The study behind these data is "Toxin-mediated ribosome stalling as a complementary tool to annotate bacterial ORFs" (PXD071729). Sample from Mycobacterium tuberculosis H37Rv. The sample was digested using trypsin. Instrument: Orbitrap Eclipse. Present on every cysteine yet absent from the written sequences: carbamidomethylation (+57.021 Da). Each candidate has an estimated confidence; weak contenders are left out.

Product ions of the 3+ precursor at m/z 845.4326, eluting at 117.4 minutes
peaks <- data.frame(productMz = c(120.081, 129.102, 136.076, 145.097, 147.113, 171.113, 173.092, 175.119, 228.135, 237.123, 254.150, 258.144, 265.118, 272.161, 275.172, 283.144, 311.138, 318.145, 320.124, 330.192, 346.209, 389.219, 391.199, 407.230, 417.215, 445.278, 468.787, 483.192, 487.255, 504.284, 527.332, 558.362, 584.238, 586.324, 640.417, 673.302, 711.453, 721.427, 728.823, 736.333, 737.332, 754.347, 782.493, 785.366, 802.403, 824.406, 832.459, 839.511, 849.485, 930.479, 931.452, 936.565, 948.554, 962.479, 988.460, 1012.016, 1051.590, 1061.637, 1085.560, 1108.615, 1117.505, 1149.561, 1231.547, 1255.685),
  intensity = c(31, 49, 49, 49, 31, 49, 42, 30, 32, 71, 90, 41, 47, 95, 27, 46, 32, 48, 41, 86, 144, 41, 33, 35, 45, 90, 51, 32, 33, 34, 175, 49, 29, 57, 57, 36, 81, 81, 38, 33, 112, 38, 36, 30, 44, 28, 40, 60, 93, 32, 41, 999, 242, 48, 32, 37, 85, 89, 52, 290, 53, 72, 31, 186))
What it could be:
* TAGEKVTDEGEGGNQIVQYLVAQK: very high, 99%
PTMs: none; Precursor mass error: +3.9 ppm; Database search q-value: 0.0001; Protein: Electron transfer flavoprotein subunit beta (etfB, P9WNG7); Position in protein: 241-264; Species: Mycobacterium tuberculosis; Observed mass: 2533.276 Da; Residues the ladder does not order: T1-A2, G3-K5, T7-D8, E9-G10
Fragment annotation:
- 129.102: y1-H2O
- 136.076: imm. Y
- 145.097: a2
- 147.113: y1
- 173.092: b2
- 258.144: y2-NH3
- 275.172: y2
- 346.209: y3
- 391.199: int VQY
- 445.278: y4
- 487.255: b5
- 504.284: int IVQY
- 558.362: y5
- 586.324: b6
- 673.302: b14(2+)
- 721.427: y6
- 737.332: b15(2+)
- 785.366: b8-NH3
- 802.403: b8
- 832.459: y7-NH3
- 849.485: y7
- 948.554: y8
- 988.460: b10
- 1061.637: y9
- 1117.505: b11
- 1231.547: b13